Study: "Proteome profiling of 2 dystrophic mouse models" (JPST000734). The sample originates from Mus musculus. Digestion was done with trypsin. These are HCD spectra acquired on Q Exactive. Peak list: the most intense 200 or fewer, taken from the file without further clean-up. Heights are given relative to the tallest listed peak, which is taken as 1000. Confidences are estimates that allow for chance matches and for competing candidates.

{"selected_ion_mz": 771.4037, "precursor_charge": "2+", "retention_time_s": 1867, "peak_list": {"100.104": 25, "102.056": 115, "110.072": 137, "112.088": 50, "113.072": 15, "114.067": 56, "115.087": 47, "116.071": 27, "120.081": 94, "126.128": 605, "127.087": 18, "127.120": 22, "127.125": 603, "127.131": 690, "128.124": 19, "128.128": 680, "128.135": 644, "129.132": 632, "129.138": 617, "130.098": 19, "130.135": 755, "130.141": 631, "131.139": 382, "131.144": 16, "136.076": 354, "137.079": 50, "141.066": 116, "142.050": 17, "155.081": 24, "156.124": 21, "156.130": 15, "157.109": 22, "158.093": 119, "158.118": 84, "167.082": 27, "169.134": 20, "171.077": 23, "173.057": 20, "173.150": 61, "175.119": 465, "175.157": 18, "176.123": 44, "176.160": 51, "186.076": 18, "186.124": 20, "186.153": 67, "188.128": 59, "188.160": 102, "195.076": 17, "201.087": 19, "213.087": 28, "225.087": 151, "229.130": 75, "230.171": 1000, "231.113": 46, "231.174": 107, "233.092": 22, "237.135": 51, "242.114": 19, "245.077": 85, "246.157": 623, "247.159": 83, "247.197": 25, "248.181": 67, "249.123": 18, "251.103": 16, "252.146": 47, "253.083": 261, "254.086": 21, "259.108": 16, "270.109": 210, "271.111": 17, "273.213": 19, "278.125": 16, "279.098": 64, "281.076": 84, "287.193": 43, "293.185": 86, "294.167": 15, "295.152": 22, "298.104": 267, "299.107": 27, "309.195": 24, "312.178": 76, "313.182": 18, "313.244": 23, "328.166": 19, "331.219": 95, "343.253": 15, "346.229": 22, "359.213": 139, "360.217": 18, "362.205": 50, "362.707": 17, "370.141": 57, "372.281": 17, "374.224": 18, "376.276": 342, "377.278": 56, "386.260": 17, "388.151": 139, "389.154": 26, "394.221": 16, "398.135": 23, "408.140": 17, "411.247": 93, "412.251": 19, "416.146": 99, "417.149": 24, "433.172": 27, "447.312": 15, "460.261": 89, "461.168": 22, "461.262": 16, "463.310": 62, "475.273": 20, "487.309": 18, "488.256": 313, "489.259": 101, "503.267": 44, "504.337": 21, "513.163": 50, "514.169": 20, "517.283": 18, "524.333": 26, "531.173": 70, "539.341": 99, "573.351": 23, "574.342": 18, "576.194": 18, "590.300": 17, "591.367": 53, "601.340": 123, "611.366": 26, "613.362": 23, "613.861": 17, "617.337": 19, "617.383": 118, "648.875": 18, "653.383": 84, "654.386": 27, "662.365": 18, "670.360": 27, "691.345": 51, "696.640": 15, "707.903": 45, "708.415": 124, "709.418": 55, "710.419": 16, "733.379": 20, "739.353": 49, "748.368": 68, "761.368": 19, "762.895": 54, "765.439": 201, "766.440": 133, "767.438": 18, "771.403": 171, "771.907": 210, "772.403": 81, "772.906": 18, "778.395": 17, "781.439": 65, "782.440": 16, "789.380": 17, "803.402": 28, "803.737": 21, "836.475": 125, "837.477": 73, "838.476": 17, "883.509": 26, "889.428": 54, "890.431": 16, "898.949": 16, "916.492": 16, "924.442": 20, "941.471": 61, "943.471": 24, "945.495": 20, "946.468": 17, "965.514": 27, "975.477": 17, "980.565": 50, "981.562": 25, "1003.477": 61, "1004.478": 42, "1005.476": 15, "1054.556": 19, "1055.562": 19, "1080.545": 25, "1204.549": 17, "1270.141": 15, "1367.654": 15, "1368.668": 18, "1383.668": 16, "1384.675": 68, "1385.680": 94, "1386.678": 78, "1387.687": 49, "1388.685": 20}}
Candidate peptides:
1) [TMT6plex]-Q[Deamidated]EIC[Carbamidomethyl]QNYK[TMT6plex]: almost certain
Chemical formula: C61[13C]8H110N14[15N]2O21S
Matched intensity: 57%
Bonds covered: 7 of 7
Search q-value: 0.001
Observed mass: 1540.793 Da
Identified fragments: cleaved tag (230.171) | reporter ion (130.135) | reporter ion (127.131) | reporter ion (128.128) | reporter ion (128.135) | reporter ion (129.132) | reporter ion (130.141) | reporter ion (129.138) | reporter ion (126.128) | reporter ion (127.125) | reporter ion (131.139) | Y immonium (136.076) | y1+ (376.276) | b2+ (488.256) | prec++ isotope (771.907) | prec++ (771.403) | b1+ (359.213) | b3+ (601.340) | E immonium (102.056) | cleaved tag isotope (231.174) | b2+ isotope (489.259) | y2+ (539.341) | a1+ (331.219) | a2+ (460.261) | y3+ (653.383) | prec++ 2nd isotope (772.403) | y4+ (781.439) | y5+ (941.471) | b6+ (1003.477) | y1+ isotope (377.278) | prec-NH3++ (762.895) | b5+ (889.428) | Y immonium isotope (137.079) | b6+ isotope (1004.478) | y3+ isotope (654.386) | a3+ (573.351) | reporter ion (127.120) | y5-NH3+ (924.442) | a4+ (733.379) | y6+ (1054.556) | reporter ion (128.124) | b4+ (761.368) | y6+ isotope (1055.562) | prec++ 3rd isotope (772.906) | b1+ isotope (360.217) | a6+ (975.477) | reporter ion (131.144) | b5+ isotope (890.431) | a2+ isotope (461.262) | y4+ isotope (782.440) | b6+ 2nd isotope (1005.476)